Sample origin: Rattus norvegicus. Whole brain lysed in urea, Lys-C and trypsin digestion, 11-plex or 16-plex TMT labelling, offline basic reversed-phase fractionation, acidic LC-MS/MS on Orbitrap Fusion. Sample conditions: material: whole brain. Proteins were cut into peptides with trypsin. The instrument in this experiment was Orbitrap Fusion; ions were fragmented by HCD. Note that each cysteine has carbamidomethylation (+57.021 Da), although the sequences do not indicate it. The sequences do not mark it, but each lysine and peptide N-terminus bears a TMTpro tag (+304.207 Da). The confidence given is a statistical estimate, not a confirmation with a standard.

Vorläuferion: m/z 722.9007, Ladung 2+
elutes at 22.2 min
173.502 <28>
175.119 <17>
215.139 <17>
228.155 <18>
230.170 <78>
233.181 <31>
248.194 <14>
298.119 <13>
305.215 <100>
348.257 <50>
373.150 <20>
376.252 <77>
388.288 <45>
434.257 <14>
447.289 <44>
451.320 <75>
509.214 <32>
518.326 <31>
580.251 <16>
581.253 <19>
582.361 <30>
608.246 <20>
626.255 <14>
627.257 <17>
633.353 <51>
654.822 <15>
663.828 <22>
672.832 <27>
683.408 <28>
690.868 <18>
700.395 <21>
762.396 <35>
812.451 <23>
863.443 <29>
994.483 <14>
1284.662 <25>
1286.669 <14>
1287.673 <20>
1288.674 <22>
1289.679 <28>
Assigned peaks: 305.215 cleaved tag, 348.257 a1, 376.252 b1, 447.289 b2, 451.320 y1, 518.326 b3, 582.361 y2, 633.353 b4, 683.408 y3, 762.396 b5, 812.451 y4, 863.443 b6, 994.483 b7
Putative IDs: {"AAADETMK": "99%"}
Modified residues: only the fixed ones; Molecular formula: C49[13C]14H107N11[15N]4O20S; Calculated mass: 1443.7889 Da; Share of listed intensity explained: 48%; Backbone bonds with an ion: 7 of 7; Source protein: Calcium/calmodulin-dependent protein kinase type IV (Camk4, P13234); Position in protein: 382-389; Stretches of unproven order: none